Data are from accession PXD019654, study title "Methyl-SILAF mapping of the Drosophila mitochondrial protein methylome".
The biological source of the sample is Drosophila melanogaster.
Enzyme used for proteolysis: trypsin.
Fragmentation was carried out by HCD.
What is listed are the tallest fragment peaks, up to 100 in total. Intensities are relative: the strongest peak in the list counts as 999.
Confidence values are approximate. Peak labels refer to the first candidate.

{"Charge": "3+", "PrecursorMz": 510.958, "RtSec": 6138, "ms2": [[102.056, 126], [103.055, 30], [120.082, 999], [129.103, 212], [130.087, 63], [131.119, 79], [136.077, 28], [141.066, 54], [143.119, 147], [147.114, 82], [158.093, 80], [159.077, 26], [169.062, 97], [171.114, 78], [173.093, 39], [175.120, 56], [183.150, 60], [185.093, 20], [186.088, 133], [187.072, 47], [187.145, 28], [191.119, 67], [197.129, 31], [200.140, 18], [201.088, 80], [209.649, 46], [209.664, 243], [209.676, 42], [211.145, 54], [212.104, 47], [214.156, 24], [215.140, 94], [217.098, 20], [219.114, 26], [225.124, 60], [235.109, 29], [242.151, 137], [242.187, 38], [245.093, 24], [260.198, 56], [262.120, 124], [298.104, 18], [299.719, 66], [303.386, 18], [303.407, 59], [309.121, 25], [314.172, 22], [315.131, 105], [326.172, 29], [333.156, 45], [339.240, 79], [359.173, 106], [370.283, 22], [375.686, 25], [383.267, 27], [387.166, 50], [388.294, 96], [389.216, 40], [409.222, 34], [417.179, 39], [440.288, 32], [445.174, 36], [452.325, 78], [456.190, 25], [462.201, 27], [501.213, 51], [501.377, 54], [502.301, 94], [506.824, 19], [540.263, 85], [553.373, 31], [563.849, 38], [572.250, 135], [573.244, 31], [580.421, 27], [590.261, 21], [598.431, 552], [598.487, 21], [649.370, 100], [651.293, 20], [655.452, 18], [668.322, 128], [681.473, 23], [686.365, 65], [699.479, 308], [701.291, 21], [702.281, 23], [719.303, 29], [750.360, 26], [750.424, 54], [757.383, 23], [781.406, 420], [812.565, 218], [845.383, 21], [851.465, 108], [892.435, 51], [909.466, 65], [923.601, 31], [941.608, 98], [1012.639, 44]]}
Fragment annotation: 147.114 is y1, 260.198 is y2, 388.294 is y3, 501.377 is y4, 598.431 is y5, 299.719 is y5^2+, 699.479 is y6, 812.565 is y7, 941.608 is y8, 1012.639 is y9, 506.824 is y9^2+, 563.849 is y10^2+, 187.072 is b2, 590.261 is b6, 719.303 is b7, 129.103 is y1-H2O, 130.087 is y1-NH3, 242.187 is y2-H2O, 370.283 is y3-H2O, 681.473 is y6-H2O, 923.601 is y8-H2O, 169.062 is b2-H2O, 387.166 is b4-H2O, 501.213 is b5-H2O, 572.250 is b6-H2O, 701.291 is b7-H2O, 702.281 is b7-NH3, 102.056 is a1, 159.077 is a2, 158.093 is int(NA-CO), 173.093 is int(AE-CO), 183.150 is int(PI-CO), 186.088 is int(NA), 187.145 is int(IT-CO), 191.119 is int(AF-CO), 197.129 is int(IT-H2O), 201.088 is int(AE), 211.145 is int(PI), 215.140 is int(IT), 219.114 is int(AF), 262.120 is int(FN), 314.172 is int(AEI), 315.131 is int(NAE), 333.156 is int(AFN), 339.240 is int(PIK), 440.288 is int(TPIK), 452.325 is int(PIKL), 462.201 is int(FNAE), 120.082 is Imm-F
Candidate: EGAFNAEITPIKLK, probability 0.99
Modifications: none; Elemental formula: C70H115N17O21; Source protein: HL08109p (Acaa, Q9VL70); Position in protein: 198-211; Observed mass: 1529.852 Da; Order taken from the database: E1-G2, A3-F4
Likely interfering peptide: GITTFIVDR (2+), giving 171.114 is b2, 175.120 is y1, 389.216 is y3, 502.301 is y4, 649.370 is y5, 851.465 is y7